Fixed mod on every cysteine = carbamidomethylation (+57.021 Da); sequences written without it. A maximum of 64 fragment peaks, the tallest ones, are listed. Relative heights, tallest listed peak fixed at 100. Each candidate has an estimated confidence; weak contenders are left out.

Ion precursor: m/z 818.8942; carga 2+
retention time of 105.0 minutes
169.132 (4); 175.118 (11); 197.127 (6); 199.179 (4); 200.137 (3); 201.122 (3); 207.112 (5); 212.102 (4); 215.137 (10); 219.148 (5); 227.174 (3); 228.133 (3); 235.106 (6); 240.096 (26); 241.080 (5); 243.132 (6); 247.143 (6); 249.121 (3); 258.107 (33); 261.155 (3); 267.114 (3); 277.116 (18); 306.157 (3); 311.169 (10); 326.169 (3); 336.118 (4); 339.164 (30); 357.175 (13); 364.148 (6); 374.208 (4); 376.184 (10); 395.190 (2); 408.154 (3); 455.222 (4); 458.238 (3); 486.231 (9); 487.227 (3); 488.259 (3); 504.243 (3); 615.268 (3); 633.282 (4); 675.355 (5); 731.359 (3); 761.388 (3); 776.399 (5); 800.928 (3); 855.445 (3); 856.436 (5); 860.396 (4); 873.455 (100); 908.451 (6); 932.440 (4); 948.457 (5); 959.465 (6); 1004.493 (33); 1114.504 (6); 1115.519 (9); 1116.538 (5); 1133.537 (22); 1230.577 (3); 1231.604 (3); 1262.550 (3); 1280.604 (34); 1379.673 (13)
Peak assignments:
y1 +R 175.118
y2 +M 306.157
y7 675.355
y8 +T 776.399
y9 +P 873.455
y10 +M 1004.493
y11 +E 1133.537
y12 +F 1280.604
y13 +V 1379.673
b2 +EQ 258.107
b3 +V 357.175
b4 +F 504.243
b5 +E 633.282
y9-H2O 855.445
y9-NH3 856.436
y11-H2O 1115.519
b2-H2O 240.096
b2-NH3 241.080
b3-H2O 339.164
b4-H2O 486.231
b5-H2O 615.268
internal QV-CO 200.137
internal VF-CO 219.148
internal QV 228.133
internal VF 247.143
internal FE-CO 249.121
internal FE 277.116
internal VFE 376.184
internal FEM 408.154
internal PTGGAA 455.222
Assignment: EQVFEMPTGGAAIMR
Match probability: 99%
Modified residues: none; Monoisotopic mass: 1635.7749 Da; Error: -0.6 ppm; Intensity explained: 74%; Bonds covered: 9 of 14; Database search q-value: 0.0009; Precursor neutral mass: 1635.774 Da; Stretches of unproven order: E1-Q2, G9-I13

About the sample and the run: Proteolysis was carried out with trypsin. What were the spectra measured on? Q Exactive.